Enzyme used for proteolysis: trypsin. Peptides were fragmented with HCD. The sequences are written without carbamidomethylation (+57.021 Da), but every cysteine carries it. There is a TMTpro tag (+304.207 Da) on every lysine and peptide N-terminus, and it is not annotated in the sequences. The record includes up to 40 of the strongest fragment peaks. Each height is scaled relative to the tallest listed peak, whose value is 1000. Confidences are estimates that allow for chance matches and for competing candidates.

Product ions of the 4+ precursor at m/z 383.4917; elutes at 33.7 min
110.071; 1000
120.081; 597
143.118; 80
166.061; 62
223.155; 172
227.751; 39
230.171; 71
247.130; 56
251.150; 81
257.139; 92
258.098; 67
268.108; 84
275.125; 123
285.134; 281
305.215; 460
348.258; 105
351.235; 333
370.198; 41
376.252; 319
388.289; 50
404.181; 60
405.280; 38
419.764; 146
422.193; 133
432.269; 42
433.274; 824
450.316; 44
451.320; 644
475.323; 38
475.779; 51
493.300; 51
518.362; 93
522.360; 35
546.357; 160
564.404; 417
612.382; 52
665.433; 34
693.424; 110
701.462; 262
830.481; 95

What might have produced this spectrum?
AGLFHHIK
Confidence in the match: 99%
Other contenders: none in contention

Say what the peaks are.
110.071 is immonium H; 433.274 is b2; 451.320 is y1; 120.081 is immonium F; 305.215 is whole tag; 564.404 is y2; 351.235 is y3++; 376.252 is b1; 285.134 is int(FH); 701.462 is y3; 223.155 is int(HI-CO); 546.357 is b3; 419.764 is y4++; 422.193 is int(FHH); 275.125 is int(HH); 693.424 is b4; 348.258 is a1; 830.481 is b5; 518.362 is a3; 257.139 is int(FH-CO); 251.150 is int(HI); 247.130 is int(HH-CO); 493.300 is y5++; 405.280 is a2; 665.433 is a4

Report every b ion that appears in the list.
b1, b2, b3, b4 and b5.

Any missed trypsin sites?
Zero missed sites.